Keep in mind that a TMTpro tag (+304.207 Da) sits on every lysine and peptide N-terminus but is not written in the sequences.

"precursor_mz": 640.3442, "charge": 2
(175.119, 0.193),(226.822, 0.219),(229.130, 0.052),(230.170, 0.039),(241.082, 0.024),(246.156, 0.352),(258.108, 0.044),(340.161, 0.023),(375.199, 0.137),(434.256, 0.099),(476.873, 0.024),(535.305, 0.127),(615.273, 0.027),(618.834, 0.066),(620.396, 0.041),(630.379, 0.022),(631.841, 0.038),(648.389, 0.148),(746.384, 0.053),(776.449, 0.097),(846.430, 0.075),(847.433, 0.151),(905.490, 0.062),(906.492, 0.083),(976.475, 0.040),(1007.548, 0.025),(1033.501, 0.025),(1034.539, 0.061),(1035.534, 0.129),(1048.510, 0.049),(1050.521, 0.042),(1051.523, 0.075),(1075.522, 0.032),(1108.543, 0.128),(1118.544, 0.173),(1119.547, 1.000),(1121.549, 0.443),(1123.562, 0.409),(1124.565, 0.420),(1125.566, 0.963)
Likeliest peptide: ETIQEEAR (0.99)
Molecular formula: C47[13C]7H91N13[15N]2O20
Theoretical neutral mass: 1278.6740 Da
Intensity explained: 24%
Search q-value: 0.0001
Source protein: Transcriptional regulator, MarR family (Bd0646, Q6MQ39)
Position in protein: 21-28
Taxon: Bdellovibrio bacteriovorus
Observed mass: 1278.674 Da
Residues the ladder does not order: none
Fragment matches:
- y2, 246.156
- y1, 175.119
- b3, 648.389
- y3, 375.199
- b2, 535.305
- b1, 434.256
- b4, 776.449
- y7, 846.430
- b5, 905.490
- b6, 1034.539
- y2-NH3, 229.130
- a3, 620.396
- y5-NH3, 615.273
- b3-H2O, 630.379

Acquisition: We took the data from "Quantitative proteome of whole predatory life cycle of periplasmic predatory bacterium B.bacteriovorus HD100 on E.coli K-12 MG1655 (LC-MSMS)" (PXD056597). In terms of species, the sample is from Bdellovibrio bacteriovorus HD100. Experimental condition: strain: HD100 and K-12 MG1655; material: cell pellet; genotype: wild type; medium: Ca/HEPES buffer. The proteins had been digested by trypsin. These spectra were measured on Orbitrap Fusion Lumos.